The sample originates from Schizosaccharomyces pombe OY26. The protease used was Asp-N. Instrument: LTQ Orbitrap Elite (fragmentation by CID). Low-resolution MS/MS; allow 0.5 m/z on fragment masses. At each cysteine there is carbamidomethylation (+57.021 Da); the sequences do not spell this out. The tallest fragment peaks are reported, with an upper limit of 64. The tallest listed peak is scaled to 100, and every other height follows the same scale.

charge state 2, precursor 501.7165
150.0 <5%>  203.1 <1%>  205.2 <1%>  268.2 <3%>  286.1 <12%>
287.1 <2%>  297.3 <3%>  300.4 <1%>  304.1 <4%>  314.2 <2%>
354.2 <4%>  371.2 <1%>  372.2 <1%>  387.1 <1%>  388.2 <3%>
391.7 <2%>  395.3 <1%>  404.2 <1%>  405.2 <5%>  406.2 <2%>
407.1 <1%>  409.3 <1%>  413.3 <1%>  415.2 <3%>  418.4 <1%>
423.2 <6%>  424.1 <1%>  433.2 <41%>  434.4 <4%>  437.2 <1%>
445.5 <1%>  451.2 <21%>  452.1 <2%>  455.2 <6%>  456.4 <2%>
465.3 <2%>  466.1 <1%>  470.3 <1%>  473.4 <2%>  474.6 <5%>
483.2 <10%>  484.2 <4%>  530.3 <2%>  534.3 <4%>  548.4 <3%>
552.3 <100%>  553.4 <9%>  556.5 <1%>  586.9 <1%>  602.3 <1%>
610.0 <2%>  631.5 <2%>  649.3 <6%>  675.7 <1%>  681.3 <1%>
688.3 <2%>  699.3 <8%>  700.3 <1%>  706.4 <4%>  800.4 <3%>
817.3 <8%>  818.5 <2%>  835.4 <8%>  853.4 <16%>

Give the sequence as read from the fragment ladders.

Taking the precursor at m/z 501.7165 with its charge of 2+, we get a neutral mass of 1001.418 Da.

y ladder from the C-terminus, baseline water + proton = 19.018:
y1 150.0: +131.0 = M
y2 297.3: +147.3 = F
y3 354.2: +56.9 = G
y4 455.2: +101.0 = T
y5 552.3: +97.1 = P
y6 699.3: +147.0 = F
y7 800.4: +101.1 = T
Difference between MH+ and the last y ion: 202.0 = a gap consistent with A + M, or D + S, or T + T

The b ladder begins at 1.007 (a proton) and is read from the N-terminus:
b ion 304.1: +303.1 = a gap consistent with F + R, or M(+15.99) + R
b ion 451.2: +147.1 = F
b ion 548.4: +97.2 = P
b ion 649.3: +100.9 = T
b ion 706.4: +57.1 = G
b ion 853.4: +147.0 = F
Going from the last b ion to the whole peptide (MH+ minus water): 131.0 = M

These steps get as far as [202.0 Da]TFPTGFM, leaving the gaps open.

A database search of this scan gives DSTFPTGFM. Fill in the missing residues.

202.0 Da is DS, whose residues add up to 202.059.
The whole peptide comes to 1001.416 Da, against 1001.418 measured.

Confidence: secure
Annotation: y1 (150.0) | b3-18 (286.1) | y2 (297.3) | b3 (304.1) | y3 (354.2) | a4 (423.2) | b4-18 (433.2) | b4-18 isotope (434.4) | b4 (451.2) | b4 isotope (452.1) | y4 (455.2) | y4 isotope (456.4) | y5-18 (534.3) | b5 (548.4) | y5 (552.3) | y5 isotope (553.4) | b6 (649.3) | y6 (699.3) | y6 isotope (700.3) | b7 (706.4) | y7 (800.4) | b8-18 (835.4) | b8 (853.4)